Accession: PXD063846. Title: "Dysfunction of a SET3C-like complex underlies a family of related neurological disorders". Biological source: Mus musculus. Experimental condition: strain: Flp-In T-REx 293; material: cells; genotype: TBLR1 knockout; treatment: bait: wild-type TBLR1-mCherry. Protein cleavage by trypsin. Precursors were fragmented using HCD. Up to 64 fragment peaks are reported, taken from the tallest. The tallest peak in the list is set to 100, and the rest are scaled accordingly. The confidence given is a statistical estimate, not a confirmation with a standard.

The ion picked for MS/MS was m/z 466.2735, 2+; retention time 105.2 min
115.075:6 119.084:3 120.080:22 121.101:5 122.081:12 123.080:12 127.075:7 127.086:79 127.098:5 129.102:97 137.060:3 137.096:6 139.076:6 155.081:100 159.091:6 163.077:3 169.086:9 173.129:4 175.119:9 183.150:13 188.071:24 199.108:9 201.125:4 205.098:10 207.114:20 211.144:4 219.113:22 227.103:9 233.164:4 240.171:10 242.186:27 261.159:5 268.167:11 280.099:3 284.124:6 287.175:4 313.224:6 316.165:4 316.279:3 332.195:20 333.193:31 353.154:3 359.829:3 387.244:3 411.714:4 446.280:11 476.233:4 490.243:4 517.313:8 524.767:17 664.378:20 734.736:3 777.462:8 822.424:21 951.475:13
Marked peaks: 120.080 = imm. F; 127.086 = a2; 155.081 = b2; 159.091 = imm. W; 183.150 = internal PI-CO; 205.098 = y1; 211.144 = internal PI; 219.113 = internal FA; 233.164 = internal IF-CO; 240.171 = a3; 242.186 = internal LK; 261.159 = internal IF; 268.167 = b3; 313.224 = internal ALK; 316.165 = y2-NH3; 332.195 = internal IFA; 333.193 = y2; 446.280 = y3; 517.313 = y4; 664.378 = y5; 777.462 = y6
Proposed sequence: GPIFALKW - 99%
Calculated mass: 930.5327 Da
Explained intensity: 55%
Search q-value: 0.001
Precursor neutral mass: 930.532 Da